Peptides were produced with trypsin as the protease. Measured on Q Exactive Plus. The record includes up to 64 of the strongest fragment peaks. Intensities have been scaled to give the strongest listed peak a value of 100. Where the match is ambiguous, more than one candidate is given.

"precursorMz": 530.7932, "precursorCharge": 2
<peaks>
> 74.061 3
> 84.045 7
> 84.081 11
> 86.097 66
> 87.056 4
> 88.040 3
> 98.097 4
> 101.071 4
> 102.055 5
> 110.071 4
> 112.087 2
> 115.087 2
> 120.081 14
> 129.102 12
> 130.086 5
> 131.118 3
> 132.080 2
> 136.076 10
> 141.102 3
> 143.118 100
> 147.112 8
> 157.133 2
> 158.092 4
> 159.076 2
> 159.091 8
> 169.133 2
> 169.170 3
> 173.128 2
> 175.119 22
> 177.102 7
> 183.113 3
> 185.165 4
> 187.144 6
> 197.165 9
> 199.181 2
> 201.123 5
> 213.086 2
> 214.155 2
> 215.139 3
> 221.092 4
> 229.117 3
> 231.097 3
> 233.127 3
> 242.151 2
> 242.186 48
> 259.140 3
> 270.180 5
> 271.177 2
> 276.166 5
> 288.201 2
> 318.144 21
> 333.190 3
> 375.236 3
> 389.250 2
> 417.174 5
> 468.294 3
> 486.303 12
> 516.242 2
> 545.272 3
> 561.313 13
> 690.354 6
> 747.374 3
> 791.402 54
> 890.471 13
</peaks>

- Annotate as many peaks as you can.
  175.12 (y1), 276.17 (y2), 375.24 (y3), 561.31 (y4), 690.35 (y5), 791.40 (y6), 890.47 (y7), 270.18 (b2), 158.09 (y1-17), 259.14 (y2-17), 143.12 (a1), 242.19 (a2), 173.13 (int VT-28), 183.11 (int VT-18), 201.12 (int VT), 213.09 (int TE-18), 231.10 (int TE), 417.17 (int TEW), 516.24 (int VTEW), 74.06 (imm. T), 84.05 (imm. E-18), 86.10 (imm. L/I), 102.06 (imm. E), 112.09 (imm. R-17), 159.09 (imm. W)

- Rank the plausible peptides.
  (+57.02)-LVTEWVTR (prob. 90%)

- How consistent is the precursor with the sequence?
  The expected m/z is 530.7929, making the error +0.5 ppm.

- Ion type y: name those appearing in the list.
  y1, y2, y3, y4, y5, y6 and y7.